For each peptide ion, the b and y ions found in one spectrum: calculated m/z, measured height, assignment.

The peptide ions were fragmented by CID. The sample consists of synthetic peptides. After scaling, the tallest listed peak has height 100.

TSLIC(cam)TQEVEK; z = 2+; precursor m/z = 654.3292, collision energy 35
189.087(1) b2,276.155(4) y2,302.171(15) b3,367.190(2) y6++,375.224(5) y3,415.255(20) b4,447.205(5) y7++,503.747(18) y8++
560.289(38) y9++,575.286(8) b5,603.805(7) y10++,632.325(28) y5,676.333(4) b6,733.373(25) y6,804.392(5) b7,893.403(100) y7
933.435(6) b8,1006.487(36) y8,1032.503(7) b9,1119.571(11) y9,1161.546(9) b10,1206.604(1) y10

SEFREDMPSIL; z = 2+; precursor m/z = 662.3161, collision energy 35
217.082(1) b2,245.186(5) y2,325.151(1) b5++,332.218(2) y3,364.150(1) b3,382.664(1) b6++,429.271(50) y4,448.184(1) b7++
480.745(10) y8++,496.711(3) b8++,520.251(2) b4,540.227(11) b9++,554.279(4) y9++,560.311(8) y5,596.769(100) b10++,649.294(2) b5
675.338(1) y6,764.321(7) b6,804.381(1) y7,895.361(72) b7,960.482(3) y8,992.414(1) b8,1079.446(12) b9,1107.550(2) y9
1192.530(3) b10,1236.593(1) y10

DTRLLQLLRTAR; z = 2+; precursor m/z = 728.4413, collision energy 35
217.082(1) b2,246.156(1) y2,347.204(2) y3,364.208(1) b6++,365.240(1) y6++,373.183(2) b3,429.269(1) y7++,477.293(1) b8++
486.267(2) b4,503.305(1) y4,542.353(3) y9++,555.343(3) b9++,599.351(4) b5,605.867(3) b10++,616.389(3) y5,620.404(5) y10++
641.385(42) b11++,670.928(100) y11++,729.473(1) y6,840.494(3) b7,857.532(2) y7,953.578(3) b8,970.616(2) y8,1083.700(2) y9
1109.679(1) b9,1210.727(1) b10,1239.801(1) y10,1281.764(3) b11,1340.849(1) y11

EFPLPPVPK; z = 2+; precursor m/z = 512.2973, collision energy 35
220.647(1) y4++,244.166(7) y2,277.118(12) b2,325.715(1) y6++,343.234(1) y3,374.171(100) b3,374.242(100) y7++,440.287(3) y4
447.776(1) y8++,487.255(4) b4,537.340(87) y5,584.308(1) b5,650.424(3) y6,747.476(35) y7,780.429(3) b7,877.482(2) b8
894.545(1) y8

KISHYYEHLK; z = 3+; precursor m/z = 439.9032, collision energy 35
130.602(3) y2++,147.113(7) y1,199.132(1) y3++,233.642(6) b4++,242.186(5) b2,260.197(10) y2,263.653(1) y4++,315.174(8) b5++
329.218(1) b3,345.184(4) y5++,396.706(4) b6++,397.256(12) y3,426.716(100) y6++,461.227(4) b7++,466.277(37) b4,495.246(16) y7++
526.298(23) y4,529.756(22) b8++,538.762(41) y8++,586.298(77) b9++,629.341(2) b5,689.362(47) y5,792.404(1) b6,852.425(18) y6
921.446(1) b7,989.484(1) y7,1058.505(1) b8,1076.516(1) y8

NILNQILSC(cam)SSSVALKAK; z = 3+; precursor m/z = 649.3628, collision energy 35
218.150(1) y2,228.134(17) b2,230.168(1) y4++,315.221(1) y6++,341.218(10) b3,346.245(1) y3,402.253(1) y8++,445.769(1) y9++
455.261(2) b4,459.329(1) y4,525.784(2) y10++,530.366(2) y5,569.300(5) y11++,583.320(3) b5,625.842(15) y12++,629.434(1) y6
682.384(13) y13++,696.404(2) b6,716.466(1) y7,746.414(15) y14++,803.499(100) y8,809.488(2) b7,864.969(3) b16++,890.531(1) y9
896.520(1) b8,900.488(1) b17++,916.519(2) y17++,1050.561(1) y10,1056.551(1) b9,1137.593(1) y11,1143.583(1) b10,1250.677(1) y12
1317.647(1) b12,1363.761(1) y13,1491.820(1) y14

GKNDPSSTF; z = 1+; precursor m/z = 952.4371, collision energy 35
300.167(2) b3,354.166(1) y3,415.194(28) b4,441.198(1) y4,512.246(2) b5,538.251(100) y5,599.278(13) b6,653.278(13) y6
686.310(21) b7,767.321(9) y7,787.358(61) b8,895.416(1) y8

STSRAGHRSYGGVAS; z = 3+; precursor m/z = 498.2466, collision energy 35
177.087(2) y2,189.087(1) b2,252.132(1) b5++,276.119(1) b3,276.155(1) y3,333.177(1) y4,349.172(1) b7++,390.198(1) y5
427.223(1) b8++,467.230(1) y9++,470.739(1) b9++,552.271(1) b10++,553.262(1) y6,560.279(1) b6,580.781(1) b11++,609.292(8) b12++
609.310(8) y12++,652.826(1) y13++,658.826(53) b13++,694.345(100) b14++,697.338(1) b7,703.350(1) y14++,796.395(1) y8

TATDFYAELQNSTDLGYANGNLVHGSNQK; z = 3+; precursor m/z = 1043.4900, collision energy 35
335.667(1) y6++,385.201(1) y7++,389.167(4) b4,389.214(4) y3,441.743(1) y8++,476.246(2) y4,527.275(5) y10++,533.268(8) y5
536.235(7) b5,584.297(9) y11++,619.815(15) y12++,670.327(17) y6,699.298(13) b6,701.347(12) y13++,729.858(33) y14++,769.395(8) y7
770.336(13) b7,786.400(26) y15++,843.913(9) y16++,882.479(12) y8,894.437(12) y17++,899.378(16) b8,937.953(27) y18++,994.975(88) y19++
996.522(6) y9,1012.462(23) b9,1053.544(5) y10,1059.004(29) y20++,1115.546(71) y21++,1140.521(16) b10,1167.587(6) y11,1215.586(100) y23++
1238.624(9) y12,1254.564(9) b11,1298.601(40) b24++,1327.112(1) b25++,1341.596(5) b12,1401.687(2) y13,1442.643(2) b13,1458.708(6) y14
1514.208(1) y28++,1557.670(4) b14,1571.792(6) y15,1670.754(5) b15,1686.819(1) y16,1727.776(2) b16,1787.867(1) y17,1874.899(1) y18
1890.839(2) b17,1961.876(1) b18,1988.942(1) y19

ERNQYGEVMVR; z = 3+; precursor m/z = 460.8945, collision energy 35
175.119(11) y1,203.118(5) y3++,252.652(24) y4++,274.187(23) y2,286.151(7) b2,345.684(36) y6++,346.162(36) b5++,374.672(26) b6++
400.194(13) b3,405.228(100) y3,427.215(24) y7++,439.194(84) b7++,488.728(53) b8++,491.245(6) y8++,504.296(91) y4,528.253(16) b4
548.266(10) y9++,554.248(15) b9++,603.782(13) b10++,633.339(30) y5,690.360(60) y6,691.316(42) b5,748.337(8) b6,853.424(4) y7
877.380(9) b7,976.448(1) b8

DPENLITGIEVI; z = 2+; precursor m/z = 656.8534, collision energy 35
213.087(1) b2,231.170(9) y2,342.130(10) b3,360.213(25) y3,456.173(2) b4,473.297(2) y4,530.318(8) y5,569.257(23) b5
631.366(86) y6,682.341(100) b6,744.450(18) y7,783.388(14) b7,840.410(4) b8,857.534(2) y8,953.494(77) b9,971.577(1) y9
1082.536(81) b10,1100.620(1) y10,1181.605(24) b11